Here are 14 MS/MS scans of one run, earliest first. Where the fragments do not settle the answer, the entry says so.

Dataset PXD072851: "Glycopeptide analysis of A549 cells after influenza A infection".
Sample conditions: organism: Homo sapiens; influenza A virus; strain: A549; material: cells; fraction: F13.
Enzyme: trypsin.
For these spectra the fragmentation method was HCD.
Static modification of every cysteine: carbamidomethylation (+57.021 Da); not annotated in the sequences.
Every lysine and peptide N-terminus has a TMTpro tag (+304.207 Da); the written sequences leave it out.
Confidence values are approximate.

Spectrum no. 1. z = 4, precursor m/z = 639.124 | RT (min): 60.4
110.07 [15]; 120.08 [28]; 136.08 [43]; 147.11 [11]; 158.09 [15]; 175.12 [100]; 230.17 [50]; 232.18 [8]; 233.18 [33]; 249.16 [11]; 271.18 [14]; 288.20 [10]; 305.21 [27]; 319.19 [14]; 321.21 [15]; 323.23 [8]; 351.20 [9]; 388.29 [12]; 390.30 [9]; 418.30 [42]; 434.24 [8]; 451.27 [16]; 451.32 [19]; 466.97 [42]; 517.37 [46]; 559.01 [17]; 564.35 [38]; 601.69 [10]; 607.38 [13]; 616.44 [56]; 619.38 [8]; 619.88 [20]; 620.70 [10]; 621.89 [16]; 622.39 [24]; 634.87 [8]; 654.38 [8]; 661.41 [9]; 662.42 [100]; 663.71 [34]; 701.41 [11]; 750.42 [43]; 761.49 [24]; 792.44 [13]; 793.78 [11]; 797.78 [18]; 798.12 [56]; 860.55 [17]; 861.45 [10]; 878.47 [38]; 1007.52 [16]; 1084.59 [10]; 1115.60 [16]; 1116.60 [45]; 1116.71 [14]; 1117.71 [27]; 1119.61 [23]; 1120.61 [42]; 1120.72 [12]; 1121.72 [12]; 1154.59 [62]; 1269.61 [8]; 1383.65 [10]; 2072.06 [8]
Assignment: KKNDFEQGELYLR with an M+1 precursor
Match confidence: almost certain
Close rivals: nothing close
Calculated monoisotopic mass: 2551.4580 Da
Intensity explained: 40%
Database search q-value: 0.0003
Annotated peaks: y1 (175.12), y9 (1154.59), y6 (750.42), imm. Y (136.08), b4+++ (466.97), y7 (878.47), y4 (564.35), b9+++ (663.71), imm. F (120.08), tag ion (305.21), b6+++ (559.01), y3 (451.27), y8 (1007.52), y1-NH3 (158.09), y2-NH3 (271.18), b10+++ (701.41), y11 (1383.65), b8+++ (620.70), y2 (288.20), b7+++ (601.69), y7-NH3 (861.45), y3-NH3 (434.24), y10 (1269.61)

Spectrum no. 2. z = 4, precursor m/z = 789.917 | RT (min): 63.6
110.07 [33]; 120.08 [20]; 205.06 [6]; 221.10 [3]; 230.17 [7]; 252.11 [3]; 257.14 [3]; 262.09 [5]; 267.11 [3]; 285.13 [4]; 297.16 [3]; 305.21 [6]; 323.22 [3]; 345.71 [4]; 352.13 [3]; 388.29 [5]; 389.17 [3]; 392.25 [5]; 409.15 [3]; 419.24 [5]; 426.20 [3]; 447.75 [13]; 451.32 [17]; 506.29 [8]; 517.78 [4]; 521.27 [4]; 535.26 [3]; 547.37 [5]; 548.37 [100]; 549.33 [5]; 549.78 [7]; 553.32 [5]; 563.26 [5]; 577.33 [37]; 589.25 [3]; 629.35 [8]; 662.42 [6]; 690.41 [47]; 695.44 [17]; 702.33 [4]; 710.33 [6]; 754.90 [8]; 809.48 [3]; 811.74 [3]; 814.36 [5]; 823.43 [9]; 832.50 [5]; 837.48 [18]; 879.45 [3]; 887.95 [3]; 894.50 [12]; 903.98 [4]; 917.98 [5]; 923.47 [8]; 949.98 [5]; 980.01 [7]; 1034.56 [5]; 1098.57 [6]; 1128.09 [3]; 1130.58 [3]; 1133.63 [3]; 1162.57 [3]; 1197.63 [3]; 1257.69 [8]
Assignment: SNAIFGM[Oxidation]GVLAEHGGHPAQEHFPK with an M+1 precursor
Match confidence: almost certain
Close rivals: nothing close
Calculated monoisotopic mass: 3154.6268 Da
Intensity explained: 82%
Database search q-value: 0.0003
Annotated peaks: y2 (548.37), b4 (690.41), b3 (577.33), imm. H (110.07), imm. F (120.08), b5 (837.48), y1 (451.32), y3 (695.44), b6 (894.50), y12++ (823.43), b2 (506.29), y8 (1257.69), y11++ (754.90), y8++ (629.35), y14++ (923.47), y15++ (980.01), GM[Oxidation] internal (205.06), tag ion (305.21), PAQEHF internal (710.33), a4 (662.42), a3 (549.33), b16++ (949.98), GM[Oxidation]G internal (262.09), b1 (392.25), y4 (832.50), PAQEH internal (563.26), b8-CH4SO (1034.56), HF internal (285.13), b9 (1197.63), FGM[Oxidation]G internal (409.15), HF-CO internal (257.14), EH internal (267.11), PAQ internal (297.16), y13++ (887.95), HGG internal (252.11), a5 (809.48), FGM[Oxidation] internal (352.13), HGGH internal (389.17), b20++ (1162.57), PAQE internal (426.20), b9-CH4SO (1133.63), y13-NH3++ (879.45)

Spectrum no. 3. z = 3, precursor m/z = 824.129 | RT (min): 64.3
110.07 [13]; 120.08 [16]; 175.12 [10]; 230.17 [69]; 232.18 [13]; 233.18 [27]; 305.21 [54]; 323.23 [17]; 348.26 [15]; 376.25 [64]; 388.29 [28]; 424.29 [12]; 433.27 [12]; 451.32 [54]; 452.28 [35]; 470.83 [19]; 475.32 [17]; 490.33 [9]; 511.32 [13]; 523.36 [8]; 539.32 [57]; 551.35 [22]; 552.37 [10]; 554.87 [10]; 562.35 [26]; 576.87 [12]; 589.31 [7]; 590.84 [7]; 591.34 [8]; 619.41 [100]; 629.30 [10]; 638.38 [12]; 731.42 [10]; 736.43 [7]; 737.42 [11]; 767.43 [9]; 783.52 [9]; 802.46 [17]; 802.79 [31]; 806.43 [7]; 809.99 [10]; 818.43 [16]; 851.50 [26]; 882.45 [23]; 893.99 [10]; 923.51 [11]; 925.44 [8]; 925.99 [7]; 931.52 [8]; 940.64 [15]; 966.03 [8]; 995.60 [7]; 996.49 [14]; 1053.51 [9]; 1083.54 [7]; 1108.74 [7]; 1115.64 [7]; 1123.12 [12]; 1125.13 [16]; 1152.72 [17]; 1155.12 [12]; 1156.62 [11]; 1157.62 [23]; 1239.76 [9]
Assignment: AYPTSVCFSPDGKK with an M+1 precursor
Match confidence: almost certain
Close rivals: nothing close
Calculated monoisotopic mass: 2468.3555 Da
Intensity explained: 33%
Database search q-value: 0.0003
Annotated peaks: b1 (376.25), b2 (539.32), y1 (451.32), tag ion (305.21), y3++ (470.83), y5 (1152.72), imm. F (120.08), y3 (940.64), a1 (348.26), a2 (511.32), y5++ (576.87), b6 (923.51), b4 (737.42), y6 (1239.76), y12++ (966.03), b5-H2O (806.43), b7 (1083.54)

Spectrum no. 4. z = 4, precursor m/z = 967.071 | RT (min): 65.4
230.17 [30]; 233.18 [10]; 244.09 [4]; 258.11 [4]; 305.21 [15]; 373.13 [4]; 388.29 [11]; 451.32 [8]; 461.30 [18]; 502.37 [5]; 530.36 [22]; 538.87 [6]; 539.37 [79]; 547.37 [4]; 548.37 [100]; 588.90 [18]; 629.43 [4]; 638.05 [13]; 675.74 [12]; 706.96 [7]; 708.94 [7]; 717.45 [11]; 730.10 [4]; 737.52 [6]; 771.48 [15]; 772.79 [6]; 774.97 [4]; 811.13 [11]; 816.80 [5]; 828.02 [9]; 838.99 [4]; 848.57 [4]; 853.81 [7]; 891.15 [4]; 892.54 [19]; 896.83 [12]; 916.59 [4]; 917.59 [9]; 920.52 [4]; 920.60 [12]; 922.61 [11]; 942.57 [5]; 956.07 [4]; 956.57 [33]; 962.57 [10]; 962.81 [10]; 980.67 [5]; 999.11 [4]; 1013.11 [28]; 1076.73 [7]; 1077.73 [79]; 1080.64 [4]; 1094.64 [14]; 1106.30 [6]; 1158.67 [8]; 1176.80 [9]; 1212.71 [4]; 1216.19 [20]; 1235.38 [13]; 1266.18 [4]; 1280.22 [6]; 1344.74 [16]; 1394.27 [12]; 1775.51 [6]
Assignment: KKNEELEQLYQDQEVPKPK with an M+1 precursor
Match confidence: almost certain
Close rivals: nothing close
Calculated monoisotopic mass: 3863.2475 Da
Intensity explained: 78%
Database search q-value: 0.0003
Annotated peaks: y2 (548.37), y4 (1077.73), y4++ (539.37), b8++ (956.57), b9++ (1013.11), y2-H2O (530.36), b12++ (1216.19), b7++ (892.54), y5++ (588.90), b14++ (1344.74), tag ion (305.21), b5++ (771.48), b10++ (1094.64), b8+++ (638.05), b9+++ (675.74), b15++ (1394.27), b14+++ (896.83), b12+++ (811.13), y7++ (717.45), prec-NH3++++ 13C (962.81), prec-NH3++++ (962.57), b6++ (828.02), y5 (1176.80), b11++ (1158.67), y1 (451.32), b13+++ (853.81), y7-NH3++ (708.94), b4++ (706.96), b1 (737.52), b17+++ (1106.30), b11+++ (772.79), b13++ (1280.22), y3 (980.67), y8++ (774.97), NE internal (244.09), b10+++ (730.10), y10++ (920.52), VPK internal (629.43), EQ internal (258.11), y9++ (838.99), NEE internal (373.13)

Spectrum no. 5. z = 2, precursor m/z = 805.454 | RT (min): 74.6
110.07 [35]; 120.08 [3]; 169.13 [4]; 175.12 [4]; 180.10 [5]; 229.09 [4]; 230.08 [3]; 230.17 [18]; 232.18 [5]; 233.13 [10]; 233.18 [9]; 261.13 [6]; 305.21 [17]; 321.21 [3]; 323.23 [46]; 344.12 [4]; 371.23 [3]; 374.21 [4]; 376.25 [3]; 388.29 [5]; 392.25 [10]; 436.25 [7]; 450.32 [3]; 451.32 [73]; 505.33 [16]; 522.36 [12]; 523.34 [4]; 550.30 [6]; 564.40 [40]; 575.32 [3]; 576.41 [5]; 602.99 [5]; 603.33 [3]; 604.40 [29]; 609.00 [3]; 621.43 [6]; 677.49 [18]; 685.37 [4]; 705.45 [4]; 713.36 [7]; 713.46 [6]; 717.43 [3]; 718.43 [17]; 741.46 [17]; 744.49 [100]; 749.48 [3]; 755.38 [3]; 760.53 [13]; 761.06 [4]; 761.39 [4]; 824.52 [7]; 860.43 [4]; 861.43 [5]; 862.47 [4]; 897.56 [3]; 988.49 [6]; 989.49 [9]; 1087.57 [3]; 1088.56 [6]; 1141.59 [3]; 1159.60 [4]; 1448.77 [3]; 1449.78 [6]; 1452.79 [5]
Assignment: MNYFQVAK with an M+1 precursor
Match confidence: highly likely
Close rivals: nothing close
Calculated monoisotopic mass: 1607.8991 Da
Intensity explained: 31%
Annotated peaks: y1 (451.32), y3-NH3 (604.40), tag ion (305.21), y2-NH3 (505.33), y2 (522.36), b5 13C (989.49), b3 (713.36), b1 (436.25), b5 (988.49), y3 (621.43), b6 13C (1088.56), b2 (550.30), b4 13C (861.43), a3 (685.37), b4 (860.43), imm. F (120.08), y4 (749.48), b6 (1087.57)

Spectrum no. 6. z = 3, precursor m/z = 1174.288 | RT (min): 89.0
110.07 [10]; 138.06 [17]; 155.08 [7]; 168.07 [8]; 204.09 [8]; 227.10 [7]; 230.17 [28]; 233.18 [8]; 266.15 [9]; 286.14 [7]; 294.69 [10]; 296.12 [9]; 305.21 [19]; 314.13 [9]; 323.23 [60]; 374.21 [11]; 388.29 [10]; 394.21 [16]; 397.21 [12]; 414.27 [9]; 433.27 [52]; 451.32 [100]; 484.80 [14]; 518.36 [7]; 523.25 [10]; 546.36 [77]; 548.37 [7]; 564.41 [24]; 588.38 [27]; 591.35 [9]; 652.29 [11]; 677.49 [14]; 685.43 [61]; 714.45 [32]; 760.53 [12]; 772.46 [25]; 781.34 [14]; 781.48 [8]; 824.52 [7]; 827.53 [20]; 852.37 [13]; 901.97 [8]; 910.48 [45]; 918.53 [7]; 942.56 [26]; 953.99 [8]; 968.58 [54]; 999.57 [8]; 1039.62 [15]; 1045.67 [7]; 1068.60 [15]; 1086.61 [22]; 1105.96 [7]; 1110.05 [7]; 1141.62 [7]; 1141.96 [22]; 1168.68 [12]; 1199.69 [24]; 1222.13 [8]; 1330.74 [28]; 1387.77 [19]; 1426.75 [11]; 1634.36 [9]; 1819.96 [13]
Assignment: QLPALDGSLMGPESPPAQEEEAPVSPHK with an M+1 precursor
Match confidence: almost certain
Close rivals: nothing close
Calculated monoisotopic mass: 3518.8212 Da
Intensity explained: 70%
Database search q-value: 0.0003
Annotated peaks: y1 (451.32), b2 (546.36), y3 (685.43), y6 (968.58), b1 (433.27), y14++ (910.48), b4 (714.45), b10 (1330.74), y2 (588.38), b6 (942.56), y4 (772.46), b9 (1199.69), b8 (1086.61), b5 (827.53), tag ion (305.21), b11 (1387.77), PPAQ internal (394.21), y7 (1039.62), b8-H2O (1068.60), y6++ (484.80), y14 (1819.96), PALD internal (397.21), y10 (1426.75), PPAQEE internal (652.29), PPAQE internal (523.25), imm. H (110.07), y2++ (294.69), PES internal (314.13), PES-H2O internal (296.12), PPA internal (266.15), b7 (999.57), y15++ (953.99), y14-NH3++ (901.97), a2 (518.36), PE internal (227.10), LDG internal (286.14), GP internal (155.08)

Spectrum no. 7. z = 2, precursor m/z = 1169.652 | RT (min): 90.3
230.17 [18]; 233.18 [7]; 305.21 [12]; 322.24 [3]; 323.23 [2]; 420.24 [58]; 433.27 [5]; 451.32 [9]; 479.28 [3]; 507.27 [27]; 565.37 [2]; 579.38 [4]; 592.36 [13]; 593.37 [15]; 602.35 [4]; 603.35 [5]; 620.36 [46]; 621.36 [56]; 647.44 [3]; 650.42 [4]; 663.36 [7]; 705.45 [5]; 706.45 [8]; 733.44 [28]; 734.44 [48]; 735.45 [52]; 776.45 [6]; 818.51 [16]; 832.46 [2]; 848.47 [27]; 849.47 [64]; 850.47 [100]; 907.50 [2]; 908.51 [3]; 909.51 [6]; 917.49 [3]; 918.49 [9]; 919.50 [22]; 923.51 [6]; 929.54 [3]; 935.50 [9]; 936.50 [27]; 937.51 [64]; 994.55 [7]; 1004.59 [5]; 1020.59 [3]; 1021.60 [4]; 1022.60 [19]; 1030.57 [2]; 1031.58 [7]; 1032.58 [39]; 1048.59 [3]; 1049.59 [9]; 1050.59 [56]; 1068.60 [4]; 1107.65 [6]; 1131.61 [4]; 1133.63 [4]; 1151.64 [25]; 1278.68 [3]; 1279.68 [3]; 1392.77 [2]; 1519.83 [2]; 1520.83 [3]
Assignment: QTELFAHFIQPAAQK with an M+1 precursor
Match confidence: about even
Close rivals: QTELFAHFIQ[Deamidated]PAAQK (less likely)
The extra dalton could be deamidation or an isotope peak.
Annotated peaks (best match): y5 (818.51), tag ion (305.21), y1 (451.32), b14-NH3++ (935.50), b6 (994.55), b3 (663.36), b4 (776.45), b5 (923.51), b1 (433.27), b7 (1131.61), y3 (650.42), y2 (579.38), b10 13C (1520.83), y6-NH3 (929.54), b8 13C (1279.68), b8 (1278.68), b10 (1519.83)

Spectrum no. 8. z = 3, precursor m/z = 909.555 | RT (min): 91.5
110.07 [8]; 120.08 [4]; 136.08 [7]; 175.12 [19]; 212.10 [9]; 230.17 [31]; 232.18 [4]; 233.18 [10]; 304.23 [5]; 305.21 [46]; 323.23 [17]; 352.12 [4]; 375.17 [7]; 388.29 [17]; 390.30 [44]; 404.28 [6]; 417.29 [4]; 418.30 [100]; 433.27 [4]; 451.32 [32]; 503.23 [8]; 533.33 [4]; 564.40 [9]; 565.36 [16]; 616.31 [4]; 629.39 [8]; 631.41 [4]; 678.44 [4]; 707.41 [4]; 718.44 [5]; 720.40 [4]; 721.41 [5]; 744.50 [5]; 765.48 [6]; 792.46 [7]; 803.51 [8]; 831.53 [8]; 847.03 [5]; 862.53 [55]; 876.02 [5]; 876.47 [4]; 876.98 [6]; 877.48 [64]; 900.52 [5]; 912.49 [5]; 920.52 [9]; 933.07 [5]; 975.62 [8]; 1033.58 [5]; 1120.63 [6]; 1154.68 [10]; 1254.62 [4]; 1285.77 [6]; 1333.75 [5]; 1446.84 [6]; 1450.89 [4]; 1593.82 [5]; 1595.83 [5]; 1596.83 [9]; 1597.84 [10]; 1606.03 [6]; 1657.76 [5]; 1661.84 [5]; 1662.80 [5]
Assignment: IPNYQLSPTKLPSINK with an M+1 precursor
Match confidence: almost certain
Close rivals: nothing close
Calculated monoisotopic mass: 2724.6360 Da
Intensity explained: 56%
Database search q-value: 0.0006
Annotated peaks: b1 (418.30), y5 (862.53), tag ion (305.21), a1 (390.30), y1 (451.32), y2 (565.36), y15++ (1154.68), b5 (920.52), PN internal (212.10), b3 (629.39), y6 (975.62), PNYQ internal (503.23), y9++ (803.51), PNY internal (375.17), b4 (792.46), imm. Y (136.08), b7 (1120.63), y9 (1606.03), y4 (765.48), b10++ (876.02), y10++ (847.03), SPTK internal (718.44), PTKL internal (744.50), PTK internal (631.41), PNYQL internal (616.31), y3 (678.44)

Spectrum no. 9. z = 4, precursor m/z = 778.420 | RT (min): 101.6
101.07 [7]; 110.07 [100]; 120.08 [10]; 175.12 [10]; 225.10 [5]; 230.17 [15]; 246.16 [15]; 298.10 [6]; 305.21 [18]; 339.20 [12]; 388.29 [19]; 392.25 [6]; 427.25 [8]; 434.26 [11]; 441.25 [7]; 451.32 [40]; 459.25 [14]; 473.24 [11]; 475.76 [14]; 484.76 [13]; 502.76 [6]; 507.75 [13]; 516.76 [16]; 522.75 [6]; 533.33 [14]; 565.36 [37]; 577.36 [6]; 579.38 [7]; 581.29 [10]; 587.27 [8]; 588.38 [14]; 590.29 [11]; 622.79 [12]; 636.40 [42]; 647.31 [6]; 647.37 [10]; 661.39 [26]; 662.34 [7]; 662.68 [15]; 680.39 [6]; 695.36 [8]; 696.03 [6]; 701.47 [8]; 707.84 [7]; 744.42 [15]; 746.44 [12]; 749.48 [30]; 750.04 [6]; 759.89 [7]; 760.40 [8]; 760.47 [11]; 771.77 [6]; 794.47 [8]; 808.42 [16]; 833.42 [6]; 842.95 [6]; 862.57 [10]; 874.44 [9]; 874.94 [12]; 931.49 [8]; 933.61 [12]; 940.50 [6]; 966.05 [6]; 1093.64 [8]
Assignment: EVQM[Oxidation]HSFPLQ[Deamidated]FTLHCALLANK with an M+1 precursor
Match confidence: highly likely
Close rivals: nothing close
Calculated monoisotopic mass: 3108.6386 Da
Intensity explained: 60%
Annotated peaks: imm. H (110.07), y3 (636.40), y1 (451.32), y2 (565.36), y4 (749.48), b3 (661.39), tag ion (305.21), b6++ (516.76), b4 (808.42), b4-CH4SO (744.42), b2 (533.33), b6-H2O++ (507.75), b12-H2O++ (874.94), y6 (933.61), b1 (434.26), b5++ (473.24), b7++ (590.29), y5 (862.57), imm. F (120.08), b7-H2O++ (581.29), b9++ (695.36), y7 (1093.64), imm. Q (101.07), b10++ (759.89), b11++ (833.42), b16+++ (750.04), HC internal (298.10), HS internal (225.10)

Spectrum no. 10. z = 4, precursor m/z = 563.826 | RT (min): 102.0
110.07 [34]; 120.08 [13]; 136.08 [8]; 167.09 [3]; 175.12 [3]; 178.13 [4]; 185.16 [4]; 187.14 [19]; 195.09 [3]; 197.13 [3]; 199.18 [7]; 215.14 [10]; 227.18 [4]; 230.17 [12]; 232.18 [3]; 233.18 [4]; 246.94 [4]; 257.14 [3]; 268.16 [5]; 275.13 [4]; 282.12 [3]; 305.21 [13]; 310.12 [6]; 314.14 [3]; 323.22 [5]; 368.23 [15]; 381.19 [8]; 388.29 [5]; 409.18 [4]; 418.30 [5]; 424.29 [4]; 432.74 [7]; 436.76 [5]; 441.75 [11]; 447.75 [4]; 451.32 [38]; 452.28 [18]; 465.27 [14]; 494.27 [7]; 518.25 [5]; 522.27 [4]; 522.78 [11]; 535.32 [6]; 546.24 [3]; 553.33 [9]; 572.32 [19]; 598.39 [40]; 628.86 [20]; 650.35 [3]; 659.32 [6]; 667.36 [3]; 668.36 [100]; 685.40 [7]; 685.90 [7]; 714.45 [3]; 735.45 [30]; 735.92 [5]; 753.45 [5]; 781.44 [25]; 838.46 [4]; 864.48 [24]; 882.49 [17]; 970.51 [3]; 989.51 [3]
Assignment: FTDITLIVDGHHFK with an M+1 precursor
Match confidence: almost certain
Close rivals: nothing close
Calculated monoisotopic mass: 2250.2658 Da
Intensity explained: 79%
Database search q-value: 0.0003
Annotated peaks: b3 (668.36), y2 (598.39), y1 (451.32), imm. H (110.07), y3 (735.45), b4 (781.44), b5-H2O (864.48), y8++ (628.86), y7++ (572.32), IT-CO internal (187.14), b1 (452.28), b5 (882.49), y3++ (368.23), y5++ (465.27), imm. F (120.08), tag ion (305.21), y6++ (522.78), IT internal (215.14), b2 (553.33), y9++ 13C (685.90), y9++ (685.40), LI-CO internal (199.18), b2-H2O (535.32), DGH internal (310.12), y4++ (436.76), a4 (753.45), y10++ (735.92), VDGH internal (409.18), HH internal (275.13), a1 (424.29), LI internal (227.18), b3-H2O (650.35), IT-H2O internal (197.13), GH internal (195.09), GH-CO internal (167.09)

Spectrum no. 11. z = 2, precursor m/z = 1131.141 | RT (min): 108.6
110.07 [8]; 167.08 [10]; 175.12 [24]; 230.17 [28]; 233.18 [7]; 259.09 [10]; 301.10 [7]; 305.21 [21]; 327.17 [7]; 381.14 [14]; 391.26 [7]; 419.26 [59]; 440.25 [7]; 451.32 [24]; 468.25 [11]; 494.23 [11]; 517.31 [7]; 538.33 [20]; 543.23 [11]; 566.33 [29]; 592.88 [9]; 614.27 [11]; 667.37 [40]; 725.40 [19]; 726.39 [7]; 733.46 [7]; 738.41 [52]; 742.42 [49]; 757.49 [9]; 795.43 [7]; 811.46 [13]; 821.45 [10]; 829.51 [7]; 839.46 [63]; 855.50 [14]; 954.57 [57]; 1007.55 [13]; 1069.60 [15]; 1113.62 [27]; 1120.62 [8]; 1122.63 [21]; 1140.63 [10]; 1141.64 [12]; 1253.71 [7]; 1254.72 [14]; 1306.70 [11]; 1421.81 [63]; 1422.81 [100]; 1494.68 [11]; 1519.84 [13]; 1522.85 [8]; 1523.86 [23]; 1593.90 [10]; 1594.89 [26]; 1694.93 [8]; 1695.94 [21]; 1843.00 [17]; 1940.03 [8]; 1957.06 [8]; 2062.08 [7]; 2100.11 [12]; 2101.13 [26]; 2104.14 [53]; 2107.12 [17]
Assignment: NFTATPALADVLPQTLQR with an M+1 precursor
Match confidence: almost certain
Close rivals: nothing close
Calculated monoisotopic mass: 2259.2548 Da
Intensity explained: 68%
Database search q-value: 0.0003
Annotated peaks: y13 13C (1422.81), b5 (839.46), y13 (1421.81), b1 (419.26), y8 (954.57), b4 (738.41), y6 (742.42), b3 (667.37), b2 (566.33), y1 (175.12), y14 13C (1523.86), y16 13C (1695.94), y10-H2O (1122.63), tag ion (305.21), a2 (538.33), y6-NH3 (725.40), y9 (1069.60), y11 13C (1254.72), y7 (855.50), a5 (811.46), b7 (1007.55), y10 13C (1141.64), PALAD internal (468.25), b10 (1306.70), y10 (1140.63), y15 (1593.90), b5-H2O (821.45), y16 (1694.93), y14 (1522.85), b8 (1120.62), LPQT internal (440.25), y4 (517.31), a1 (391.26), PQT internal (327.17), y11 (1253.71)

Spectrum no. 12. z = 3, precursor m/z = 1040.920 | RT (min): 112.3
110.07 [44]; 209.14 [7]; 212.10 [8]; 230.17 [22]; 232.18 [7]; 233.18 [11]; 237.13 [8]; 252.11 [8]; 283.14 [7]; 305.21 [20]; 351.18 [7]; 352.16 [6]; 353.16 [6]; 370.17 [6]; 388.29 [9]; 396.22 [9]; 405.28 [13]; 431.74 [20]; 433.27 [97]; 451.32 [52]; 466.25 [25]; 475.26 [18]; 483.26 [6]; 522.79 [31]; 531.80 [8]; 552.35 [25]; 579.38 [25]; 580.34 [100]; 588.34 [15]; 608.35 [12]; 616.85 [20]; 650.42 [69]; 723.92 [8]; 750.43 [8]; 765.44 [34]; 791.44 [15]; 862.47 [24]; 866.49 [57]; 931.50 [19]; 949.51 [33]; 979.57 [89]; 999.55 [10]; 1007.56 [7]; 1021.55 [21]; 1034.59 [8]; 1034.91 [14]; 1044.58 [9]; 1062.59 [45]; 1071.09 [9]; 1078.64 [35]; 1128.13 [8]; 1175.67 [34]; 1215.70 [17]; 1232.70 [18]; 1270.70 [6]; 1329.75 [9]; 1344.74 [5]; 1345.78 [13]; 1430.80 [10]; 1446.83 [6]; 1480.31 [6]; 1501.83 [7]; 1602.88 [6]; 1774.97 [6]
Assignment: QFPNASLIGLTATATNHVLTDAQK with an M+1 precursor
Match confidence: almost certain
Close rivals: nothing close
Calculated monoisotopic mass: 3118.7272 Da
Intensity explained: 81%
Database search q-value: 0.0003
Annotated peaks: b2 (580.34), b1 (433.27), y6 (979.57), y3 (650.42), y5 (866.49), y1 (451.32), b7 (1062.59), imm. H (110.07), y7 (1078.64), y4 (765.44), b8 (1175.67), b6 (949.51), y2 (579.38), a2 (552.35), b5 (862.47), b17++ (1021.55), tag ion (305.21), b6-H2O (931.50), b9 (1232.70), y8 (1215.70), b4 (791.44), prec-NH3+++ (1034.91), b10 (1345.78), a1 (405.28), y8++ (608.35), y10 (1430.80), b18++ (1071.09), y9 (1329.75), b7-H2O (1044.58), HV internal (237.13), a7 (1034.59), NH internal (252.11), PN internal (212.10), y11 (1501.83), PNA internal (283.14), HV-CO internal (209.14), NHV internal (351.18), b11 (1446.83), PNASL internal (483.26), TNH internal (353.16), y22++ (1270.70), PNAS internal (370.17), y14 (1774.97), y12 (1602.88)

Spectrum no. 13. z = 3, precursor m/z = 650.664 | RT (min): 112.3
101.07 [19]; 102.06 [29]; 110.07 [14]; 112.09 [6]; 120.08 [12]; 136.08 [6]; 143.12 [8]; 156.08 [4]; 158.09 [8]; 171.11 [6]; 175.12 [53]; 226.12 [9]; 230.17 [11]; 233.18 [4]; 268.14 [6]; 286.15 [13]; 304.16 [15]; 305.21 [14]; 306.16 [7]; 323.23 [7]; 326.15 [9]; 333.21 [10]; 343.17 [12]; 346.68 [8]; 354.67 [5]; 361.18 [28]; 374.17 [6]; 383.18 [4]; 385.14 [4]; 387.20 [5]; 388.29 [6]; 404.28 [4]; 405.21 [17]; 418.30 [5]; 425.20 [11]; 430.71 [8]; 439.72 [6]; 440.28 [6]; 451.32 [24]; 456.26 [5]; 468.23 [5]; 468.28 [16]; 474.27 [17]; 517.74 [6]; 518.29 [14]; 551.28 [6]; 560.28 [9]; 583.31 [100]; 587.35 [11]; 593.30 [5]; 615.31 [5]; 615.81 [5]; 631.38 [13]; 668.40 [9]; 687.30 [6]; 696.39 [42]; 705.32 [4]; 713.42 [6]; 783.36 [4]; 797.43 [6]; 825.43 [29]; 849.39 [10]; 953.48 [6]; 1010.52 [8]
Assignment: not identified

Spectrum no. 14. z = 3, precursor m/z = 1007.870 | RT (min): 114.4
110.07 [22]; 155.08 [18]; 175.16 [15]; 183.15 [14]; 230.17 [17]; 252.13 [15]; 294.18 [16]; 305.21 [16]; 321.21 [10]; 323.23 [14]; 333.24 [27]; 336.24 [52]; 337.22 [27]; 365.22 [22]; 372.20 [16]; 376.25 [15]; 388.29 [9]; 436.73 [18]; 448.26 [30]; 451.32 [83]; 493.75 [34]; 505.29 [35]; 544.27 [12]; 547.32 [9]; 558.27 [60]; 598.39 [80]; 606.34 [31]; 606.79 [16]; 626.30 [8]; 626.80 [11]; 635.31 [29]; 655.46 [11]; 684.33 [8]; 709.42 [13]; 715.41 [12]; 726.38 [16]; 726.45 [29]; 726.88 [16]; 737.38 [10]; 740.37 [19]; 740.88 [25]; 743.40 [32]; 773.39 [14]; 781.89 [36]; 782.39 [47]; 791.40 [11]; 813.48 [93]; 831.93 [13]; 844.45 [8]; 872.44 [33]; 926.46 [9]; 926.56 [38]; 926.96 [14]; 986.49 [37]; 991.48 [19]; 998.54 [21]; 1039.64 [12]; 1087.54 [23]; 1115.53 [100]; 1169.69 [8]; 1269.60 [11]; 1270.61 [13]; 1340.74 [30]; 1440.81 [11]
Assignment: AETHENEPGPLTVGDELLSQFK with an M+2 precursor
Match confidence: almost certain
Close rivals: nothing close
Calculated monoisotopic mass: 3018.5795 Da
Intensity explained: 74%
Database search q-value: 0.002
Annotated peaks: b7 (1115.53), y4 (813.48), y1 (451.32), y2 (598.39), b7++ (558.27), b12-H2O++ 13C (782.39), y5 (926.56), b6 (986.49), b12-H2O++ (781.89), b2 (505.29), b6++ (493.75), b5 (872.44), b4 (743.40), b3 (606.34), y9 (1340.74), b9++ (635.31), y3 (726.45), b11++ 13C (740.88), a7 (1087.54), PGPL internal (365.22), imm. H (110.07), b11++ (740.37), b5++ (436.73), PG internal (155.08), b8++ (606.79), tag ion (305.21), b4++ (372.20), b1 (376.25), PGP internal (252.13), b15++ 13C (926.96), y3-NH3 (709.42), b9 13C (1270.61), a4 (715.41), y6 (1039.64), b9-NH3++ (626.80), b9 (1269.60), b15++ (926.46), a5 (844.45), b9-H2O++ (626.30)